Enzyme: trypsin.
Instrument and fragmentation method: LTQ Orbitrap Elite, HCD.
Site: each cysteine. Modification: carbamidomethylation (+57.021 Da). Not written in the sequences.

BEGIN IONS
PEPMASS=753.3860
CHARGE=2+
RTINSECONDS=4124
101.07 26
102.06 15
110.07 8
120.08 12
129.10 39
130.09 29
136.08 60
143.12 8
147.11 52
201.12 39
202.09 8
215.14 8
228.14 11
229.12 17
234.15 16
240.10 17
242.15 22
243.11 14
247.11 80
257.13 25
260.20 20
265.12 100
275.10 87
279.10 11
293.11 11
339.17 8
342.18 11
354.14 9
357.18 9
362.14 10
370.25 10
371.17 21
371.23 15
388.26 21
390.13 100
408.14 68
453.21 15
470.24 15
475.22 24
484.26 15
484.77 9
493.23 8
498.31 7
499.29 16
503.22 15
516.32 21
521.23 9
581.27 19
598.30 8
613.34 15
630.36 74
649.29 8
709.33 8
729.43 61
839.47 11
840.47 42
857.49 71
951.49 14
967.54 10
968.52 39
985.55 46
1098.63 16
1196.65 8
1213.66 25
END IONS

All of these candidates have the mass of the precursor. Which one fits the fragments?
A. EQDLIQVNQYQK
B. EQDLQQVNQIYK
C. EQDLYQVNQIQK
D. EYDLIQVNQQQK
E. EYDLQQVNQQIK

E, namely EYDLQQVNQQIK. Matched b and y ions by option: 1 for A, 1 for B, 7 for C, 7 for D and 14 for E.

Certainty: firm, 99%
Assigned peaks:
147.11 y1
260.20 y2
388.26 y3
516.32 y4
630.36 y5
729.43 y6
857.49 y7
985.55 y8
1098.63 y9
1213.66 y10
293.11 b2
408.14 b3
521.23 b4
649.29 b5
129.10 y1-H2O
130.09 y1-NH3
371.23 y3-NH3
498.31 y4-H2O
499.29 y4-NH3
613.34 y5-NH3
840.47 y7-NH3
968.52 y8-NH3
275.10 b2-H2O
390.13 b3-H2O
503.22 b4-H2O
102.06 a1
265.12 a2
493.23 a4
201.12 internal DL-CO
228.14 internal QV
229.12 internal DL
242.15 internal LQ
243.11 internal NQ
257.13 internal QQ
279.10 internal YD
342.18 internal QVN
357.18 internal DLQ
371.17 internal NQQ
470.24 internal QQVN
101.07 immonium Q
136.08 immonium Y